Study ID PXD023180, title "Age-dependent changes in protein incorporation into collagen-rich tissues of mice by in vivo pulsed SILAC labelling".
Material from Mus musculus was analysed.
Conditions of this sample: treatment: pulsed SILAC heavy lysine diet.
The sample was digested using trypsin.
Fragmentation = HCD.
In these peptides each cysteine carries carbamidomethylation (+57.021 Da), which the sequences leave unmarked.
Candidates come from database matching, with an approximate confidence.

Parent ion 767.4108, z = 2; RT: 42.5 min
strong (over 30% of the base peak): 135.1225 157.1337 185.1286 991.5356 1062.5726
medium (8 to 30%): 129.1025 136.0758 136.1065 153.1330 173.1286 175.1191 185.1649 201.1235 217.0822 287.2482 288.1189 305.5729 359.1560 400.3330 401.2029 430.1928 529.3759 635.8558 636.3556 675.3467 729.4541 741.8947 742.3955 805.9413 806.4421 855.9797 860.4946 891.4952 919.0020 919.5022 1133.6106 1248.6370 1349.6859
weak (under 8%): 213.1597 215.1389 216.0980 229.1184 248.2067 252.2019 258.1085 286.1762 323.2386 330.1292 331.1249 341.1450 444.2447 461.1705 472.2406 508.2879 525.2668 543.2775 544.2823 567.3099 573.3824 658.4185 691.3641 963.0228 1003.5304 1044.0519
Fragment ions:
- y(1)-H2O, 135.1225
- y(1)-NH3, 136.1065
- y(1), 153.1330
- a(2), 157.1337
- b(2), 185.1286
- int IT, 215.1389
- int TD, 217.0822
- int LK[Label:13C(6)], 248.2067
- int DAA, 258.1085
- b(3), 286.1762
- y(2), 287.2482
- int TDA, 288.1189
- int AEE, 330.1292
- int TDAA, 359.1560
- y(3), 400.3330
- b(4), 401.2029
- a(5), 444.2447
- int MAEE, 461.1705
- b(5), 472.2406
- b(6)-H2O, 525.2668
- y(4), 529.3759
- b(6), 543.2775
- y(10)++, 567.3099
- y(5), 658.4185
- y(12)++, 675.3467
- y(6), 729.4541
- y(7), 860.4946
- y(8), 991.5356
- y(9), 1062.5726
- y(10), 1133.6106
- y(11), 1248.6370
- y(12), 1349.6859
Sequence: AITDAAMMAEELK[Label:13C(6)]K[Label:13C(6)]
Probability correct: 0.90
Modified residues: a heavy SILAC label on K13 and a heavy SILAC label on K14; Elemental formula: C52[13C]12H112N16O22S2; Cleavages seen: 12 of 13; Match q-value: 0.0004; Measured neutral mass: 1532.807 Da